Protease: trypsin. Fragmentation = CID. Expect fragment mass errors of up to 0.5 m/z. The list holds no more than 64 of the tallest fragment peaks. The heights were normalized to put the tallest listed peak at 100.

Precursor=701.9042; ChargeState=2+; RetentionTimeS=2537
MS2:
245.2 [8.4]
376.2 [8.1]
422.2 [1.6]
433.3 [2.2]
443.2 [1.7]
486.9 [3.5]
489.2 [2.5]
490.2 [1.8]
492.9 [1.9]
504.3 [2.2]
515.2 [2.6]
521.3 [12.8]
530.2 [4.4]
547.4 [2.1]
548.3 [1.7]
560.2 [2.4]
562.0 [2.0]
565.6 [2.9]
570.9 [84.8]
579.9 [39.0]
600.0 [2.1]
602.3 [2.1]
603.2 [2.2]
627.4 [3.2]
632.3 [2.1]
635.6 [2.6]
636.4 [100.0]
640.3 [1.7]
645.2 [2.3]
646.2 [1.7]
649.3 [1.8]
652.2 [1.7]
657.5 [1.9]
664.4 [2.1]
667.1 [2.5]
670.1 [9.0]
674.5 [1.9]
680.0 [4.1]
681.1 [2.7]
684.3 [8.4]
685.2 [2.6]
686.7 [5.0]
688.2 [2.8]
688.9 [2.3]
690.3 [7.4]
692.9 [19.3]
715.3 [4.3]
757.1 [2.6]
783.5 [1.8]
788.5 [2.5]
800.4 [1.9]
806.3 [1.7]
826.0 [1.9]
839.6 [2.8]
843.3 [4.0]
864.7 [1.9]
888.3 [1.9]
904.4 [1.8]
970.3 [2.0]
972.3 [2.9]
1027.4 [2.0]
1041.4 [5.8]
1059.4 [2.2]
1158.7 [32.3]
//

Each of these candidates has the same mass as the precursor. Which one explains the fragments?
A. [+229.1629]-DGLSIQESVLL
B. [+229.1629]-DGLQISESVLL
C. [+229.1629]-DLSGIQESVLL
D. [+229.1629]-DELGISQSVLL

A, that is, [+229.1629]-DGLSIQESVLL.

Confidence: 99%
Assignments: y2 = 245.2 | b3 = 515.2 | y5 = 560.2 | b4 = 602.3 | y6-H2O = 670.1 | y6 = 688.2 | precursor-H2O 2+ = 692.9 | b5 = 715.3 | b6 = 843.3 | b7 = 972.3 | b8 = 1059.4 | b9 = 1158.7